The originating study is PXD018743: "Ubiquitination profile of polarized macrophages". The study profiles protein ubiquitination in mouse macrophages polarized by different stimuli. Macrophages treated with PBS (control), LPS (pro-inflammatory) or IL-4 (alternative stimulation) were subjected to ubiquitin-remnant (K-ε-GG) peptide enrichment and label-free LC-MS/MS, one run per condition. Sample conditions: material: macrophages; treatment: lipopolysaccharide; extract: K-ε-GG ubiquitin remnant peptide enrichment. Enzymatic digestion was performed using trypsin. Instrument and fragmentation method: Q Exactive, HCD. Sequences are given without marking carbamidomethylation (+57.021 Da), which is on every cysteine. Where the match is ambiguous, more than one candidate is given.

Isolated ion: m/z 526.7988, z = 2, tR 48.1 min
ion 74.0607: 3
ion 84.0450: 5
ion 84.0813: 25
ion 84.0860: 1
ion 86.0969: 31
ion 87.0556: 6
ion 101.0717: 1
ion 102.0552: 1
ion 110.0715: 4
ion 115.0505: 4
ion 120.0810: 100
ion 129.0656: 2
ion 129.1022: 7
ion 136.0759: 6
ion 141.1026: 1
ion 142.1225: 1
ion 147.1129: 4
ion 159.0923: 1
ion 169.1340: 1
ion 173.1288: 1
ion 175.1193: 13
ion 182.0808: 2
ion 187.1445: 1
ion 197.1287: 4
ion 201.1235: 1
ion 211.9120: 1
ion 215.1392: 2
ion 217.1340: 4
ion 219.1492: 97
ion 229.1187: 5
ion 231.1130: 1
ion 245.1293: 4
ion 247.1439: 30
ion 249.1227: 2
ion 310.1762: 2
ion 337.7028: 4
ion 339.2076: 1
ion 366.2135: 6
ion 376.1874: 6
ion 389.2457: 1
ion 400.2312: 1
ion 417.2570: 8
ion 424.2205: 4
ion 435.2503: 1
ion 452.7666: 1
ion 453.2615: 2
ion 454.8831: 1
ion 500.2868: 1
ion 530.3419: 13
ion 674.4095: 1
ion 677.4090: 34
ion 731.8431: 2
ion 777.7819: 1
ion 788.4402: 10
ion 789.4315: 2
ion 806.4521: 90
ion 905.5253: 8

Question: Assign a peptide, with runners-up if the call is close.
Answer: FVEFLK(gg)R (near certain)

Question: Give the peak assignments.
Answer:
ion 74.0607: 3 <unassigned>
ion 84.0450: 5 <Imm-E-H2O>
ion 84.0813: 25 <unassigned>
ion 84.0860: 1 <unassigned>
ion 86.0969: 31 <Imm-L/I>
ion 87.0556: 6 <unassigned>
ion 101.0717: 1 <unassigned>
ion 102.0552: 1 <Imm-E>
ion 110.0715: 4 <unassigned>
ion 115.0505: 4 <unassigned>
ion 120.0810: 100 <Imm-F>
ion 129.0656: 2 <unassigned>
ion 129.1022: 7 <unassigned>
ion 136.0759: 6 <unassigned>
ion 141.1026: 1 <unassigned>
ion 142.1225: 1 <unassigned>
ion 147.1129: 4 <unassigned>
ion 159.0923: 1 <unassigned>
ion 169.1340: 1 <unassigned>
ion 173.1288: 1 <unassigned>
ion 175.1193: 13 <y1>
ion 182.0808: 2 <unassigned>
ion 187.1445: 1 <unassigned>
ion 197.1287: 4 <unassigned>
ion 201.1235: 1 <int. VE-CO>
ion 211.9120: 1 <unassigned>
ion 215.1392: 2 <unassigned>
ion 217.1340: 4 <unassigned>
ion 219.1492: 97 <a2>
ion 229.1187: 5 <int. VE>
ion 231.1130: 1 <unassigned>
ion 245.1293: 4 <unassigned>
ion 247.1439: 30 <b2>
ion 249.1227: 2 <unassigned>
ion 310.1762: 2 <unassigned>
ion 337.7028: 4 <unassigned>
ion 339.2076: 1 <y4(2+)>
ion 366.2135: 6 <unassigned>
ion 376.1874: 6 <b3>
ion 389.2457: 1 <unassigned>
ion 400.2312: 1 <y2-NH3>
ion 417.2570: 8 <y2>
ion 424.2205: 4 <unassigned>
ion 435.2503: 1 <unassigned>
ion 452.7666: 1 <unassigned>
ion 453.2615: 2 <y6(2+)>
ion 454.8831: 1 <unassigned>
ion 500.2868: 1 <unassigned>
ion 530.3419: 13 <y3>
ion 674.4095: 1 <unassigned>
ion 677.4090: 34 <y4>
ion 731.8431: 2 <unassigned>
ion 777.7819: 1 <unassigned>
ion 788.4402: 10 <y5-H2O>
ion 789.4315: 2 <y5-NH3>
ion 806.4521: 90 <y5>
ion 905.5253: 8 <y6>